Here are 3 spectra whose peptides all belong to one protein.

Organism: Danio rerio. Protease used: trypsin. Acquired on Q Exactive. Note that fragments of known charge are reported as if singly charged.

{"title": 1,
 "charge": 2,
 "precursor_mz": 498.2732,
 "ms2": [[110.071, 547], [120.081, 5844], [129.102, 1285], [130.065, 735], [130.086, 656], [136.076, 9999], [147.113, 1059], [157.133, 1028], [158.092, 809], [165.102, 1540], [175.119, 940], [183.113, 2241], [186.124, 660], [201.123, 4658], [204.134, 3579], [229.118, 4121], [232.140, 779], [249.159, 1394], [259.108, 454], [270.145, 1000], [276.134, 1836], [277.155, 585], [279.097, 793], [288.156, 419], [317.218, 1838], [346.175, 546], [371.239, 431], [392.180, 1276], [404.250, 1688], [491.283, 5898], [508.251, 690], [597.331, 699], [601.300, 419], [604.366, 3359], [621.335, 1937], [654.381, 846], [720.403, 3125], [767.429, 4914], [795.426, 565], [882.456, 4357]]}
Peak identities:
147.113	y1 +K
204.134	y2 +G
317.218	y3 +L
404.250	y4 +S
491.283	y5 +S
604.366	y6 +L
767.429	y7 +Y
882.456	y8 +D
229.118	b2 +LD
392.180	b3 +Y
129.102	y1-H2O
130.086	y1-NH3
186.124	y2-H2O
201.123	a2
249.159	int(YL-CO)
270.145	int(LSS-H2O)
277.155	int(YL)
279.097	int(DY)
288.156	int(LSS)
136.076	immonium Y
Candidates, best first: {"LDYLSSLGK": 0.99}

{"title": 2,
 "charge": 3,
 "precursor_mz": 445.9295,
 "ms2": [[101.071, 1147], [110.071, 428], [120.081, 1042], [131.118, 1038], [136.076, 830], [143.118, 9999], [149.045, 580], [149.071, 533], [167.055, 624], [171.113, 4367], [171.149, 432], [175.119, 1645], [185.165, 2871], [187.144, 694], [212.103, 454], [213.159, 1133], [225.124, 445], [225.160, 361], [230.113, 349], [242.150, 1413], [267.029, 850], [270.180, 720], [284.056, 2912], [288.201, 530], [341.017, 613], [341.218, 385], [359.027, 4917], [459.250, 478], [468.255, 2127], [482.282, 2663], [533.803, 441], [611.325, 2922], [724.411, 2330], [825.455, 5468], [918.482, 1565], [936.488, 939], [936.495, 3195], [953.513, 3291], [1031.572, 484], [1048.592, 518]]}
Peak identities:
175.119	y1 +R
288.201	y2 +L
482.282	y4 +GH
611.325	y5 +E
724.411	y6 +L
825.455	y7 +T
953.513	y8 +Q
533.803	y9(2+) +L
171.113	b2 +AV
270.180	b3 +V
936.488	y8-NH3
468.255	y8-H2O(2+)
143.118	a2
185.165	int(VL-CO)
212.103	int(QT-H2O)
213.159	int(VL)
230.113	int(QT)
242.150	int(LQ)
341.218	int(VLQ)
101.071	immonium Q
110.071	immonium H
Candidates, best first: {"AVVLQTLEGHLR": 0.99}

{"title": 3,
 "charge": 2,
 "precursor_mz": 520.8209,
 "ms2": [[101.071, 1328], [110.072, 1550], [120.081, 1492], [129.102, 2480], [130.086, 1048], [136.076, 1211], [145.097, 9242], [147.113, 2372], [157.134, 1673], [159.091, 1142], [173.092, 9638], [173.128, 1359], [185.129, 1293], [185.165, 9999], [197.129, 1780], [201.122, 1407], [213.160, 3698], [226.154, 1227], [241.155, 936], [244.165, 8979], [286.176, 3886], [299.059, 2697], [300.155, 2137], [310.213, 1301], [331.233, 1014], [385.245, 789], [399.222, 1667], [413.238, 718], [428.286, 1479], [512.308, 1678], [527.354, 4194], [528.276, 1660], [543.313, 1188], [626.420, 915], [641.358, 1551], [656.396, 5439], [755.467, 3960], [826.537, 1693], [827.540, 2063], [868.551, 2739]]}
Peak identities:
147.113	y1 +K
244.165	y2 +P
428.286	y4 +AL
543.313	y5 +D
656.396	y6 +L
755.467	y7 +V
868.551	y8 +L
173.092	b2 +TA
286.176	b3 +L
385.245	b4 +V
129.102	y1-H2O
130.086	y1-NH3
226.154	y2-H2O
145.097	a2
512.308	parent-NH3(2+)
157.134	int(AL-CO)
185.129	int(AL)
185.165	int(LV-CO)
213.160	int(LV)
300.155	int(LDA)
399.222	int(VLDA)
413.238	int(LDAL)
Candidates, best first: {"TALVLDALPK": 0.99}

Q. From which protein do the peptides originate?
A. Flotillin (flot2b, Q6PFT0).

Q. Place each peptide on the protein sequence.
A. AVVLQTLEGHLR (101-112), LDYLSSLGK (161-169), TALVLDALPK (357-366).

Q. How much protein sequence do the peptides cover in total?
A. Covered: 31 of 428 residues = 7%.